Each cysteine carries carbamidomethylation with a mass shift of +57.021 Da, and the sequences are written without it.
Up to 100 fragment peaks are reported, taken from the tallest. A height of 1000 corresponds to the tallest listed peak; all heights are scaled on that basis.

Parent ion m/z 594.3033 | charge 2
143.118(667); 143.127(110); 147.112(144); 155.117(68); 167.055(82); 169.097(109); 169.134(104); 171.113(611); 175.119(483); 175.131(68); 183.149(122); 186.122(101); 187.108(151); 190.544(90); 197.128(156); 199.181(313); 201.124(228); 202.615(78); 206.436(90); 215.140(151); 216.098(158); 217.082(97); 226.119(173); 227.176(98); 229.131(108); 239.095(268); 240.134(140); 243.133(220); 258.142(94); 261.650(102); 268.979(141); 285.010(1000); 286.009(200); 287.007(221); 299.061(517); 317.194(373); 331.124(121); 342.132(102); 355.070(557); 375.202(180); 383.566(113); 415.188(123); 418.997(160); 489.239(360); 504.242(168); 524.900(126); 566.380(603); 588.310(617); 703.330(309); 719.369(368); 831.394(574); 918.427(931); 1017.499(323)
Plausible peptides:
#1 AVVSGADVGDAAR (confident)
Error: -1.8 ppm; Explained intensity: 43%; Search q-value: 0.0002; Species: Madurella mycetomatis; Precursor neutral mass: 1186.592 Da; Residues the ladder does not order: A1-V2, G5-A6, G9-D10
Identified fragments: a2 (143.118), int(VS-H2O) (169.097), b2 (171.113), y1 (175.119), int(VS) (187.108), int(SGA) (216.098), y2-NH3 (229.131), y3 (317.194), int(SGAD) (331.124), y5 (489.239), y6 (588.310), y7 (703.330), y9 (831.394), y10 (918.427), y11 (1017.499)

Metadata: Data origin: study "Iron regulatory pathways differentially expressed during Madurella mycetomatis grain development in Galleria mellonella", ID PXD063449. The sample comes from Madurella mycetomatis. Sample conditions: strain: MM55; material: mycelia; treatment: iron limitation; time: 7 days; medium: iron-deplete yeast nitrogen base with glucose and glutamine, pH 6.5; extract: SDS lysate, FASP tryptic digest. Protein digestion was performed with trypsin. How were the spectra acquired? On Q Exactive, using HCD.